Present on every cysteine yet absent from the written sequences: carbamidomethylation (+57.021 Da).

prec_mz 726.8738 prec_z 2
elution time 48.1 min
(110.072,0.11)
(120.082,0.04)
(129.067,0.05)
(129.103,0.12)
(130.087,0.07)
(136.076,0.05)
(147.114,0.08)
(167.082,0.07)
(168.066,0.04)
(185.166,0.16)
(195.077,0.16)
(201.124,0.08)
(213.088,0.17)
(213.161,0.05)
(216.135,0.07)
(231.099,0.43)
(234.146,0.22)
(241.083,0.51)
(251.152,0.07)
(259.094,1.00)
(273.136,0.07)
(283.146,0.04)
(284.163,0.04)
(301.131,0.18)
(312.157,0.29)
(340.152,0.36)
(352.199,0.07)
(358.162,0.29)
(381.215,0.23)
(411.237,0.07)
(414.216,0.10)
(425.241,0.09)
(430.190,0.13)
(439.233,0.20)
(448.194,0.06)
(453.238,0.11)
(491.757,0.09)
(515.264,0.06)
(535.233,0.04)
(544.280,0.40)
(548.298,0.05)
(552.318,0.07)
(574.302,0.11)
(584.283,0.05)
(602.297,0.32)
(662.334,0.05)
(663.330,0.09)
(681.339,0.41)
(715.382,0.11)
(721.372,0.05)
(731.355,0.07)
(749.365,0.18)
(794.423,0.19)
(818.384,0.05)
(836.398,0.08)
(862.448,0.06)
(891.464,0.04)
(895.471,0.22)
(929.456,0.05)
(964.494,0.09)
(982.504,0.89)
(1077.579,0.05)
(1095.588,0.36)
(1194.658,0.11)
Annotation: y(1)+ +K at 147.114, y(2)+ +S at 234.146, y(3)+ +F at 381.215, y(4)+ +Y at 544.280, y(5)+ +H at 681.339, y(6)+ +L at 794.423, y(7)+ +T at 895.471, y(8)+ +S at 982.504, y(8)++ at 491.757, y(9)+ +I at 1095.588, y(9)++ at 548.298, y(10)+ +V at 1194.658, b(2)+ +EE at 259.094, b(3)+ +V at 358.162, y(1)-H2O+ at 129.103, y(1)-NH3+ at 130.087, y(2)-H2O+ at 216.135, y(5)-H2O+ at 663.330, y(7)-H2O++ at 439.233, y(8)-H2O+ at 964.494, y(9)-H2O+ at 1077.579, b(2)-H2O+ at 241.083, b(3)-H2O+ at 340.152, b(4)-H2O+ at 453.238, b(8)-H2O+ at 891.464, a(2)+ at 231.099, VI-CO internal at 185.166, IS internal at 201.124, VI internal at 213.161, LH internal at 251.152, HY-CO internal at 273.136, HY internal at 301.131, TLH internal at 352.199, LHY internal at 414.216, TLHY internal at 515.264, HYFS internal at 535.233, immonium H at 110.072, immonium F at 120.082, immonium Y at 136.076
Leading candidate: EEVISTLHYFSK (99%)
Theoretical neutral mass: 1451.7296 Da; Precursor error: +2.3 ppm; Share of listed intensity explained: 76%; Backbone bonds with an ion: 10 of 11; Source protein: DCC-interacting protein 13-beta (APPL2, Q8NEU8); Observed mass: 1451.733 Da

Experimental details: In terms of species, the sample is from Homo sapiens. Spectra were acquired by HCD fragmentation.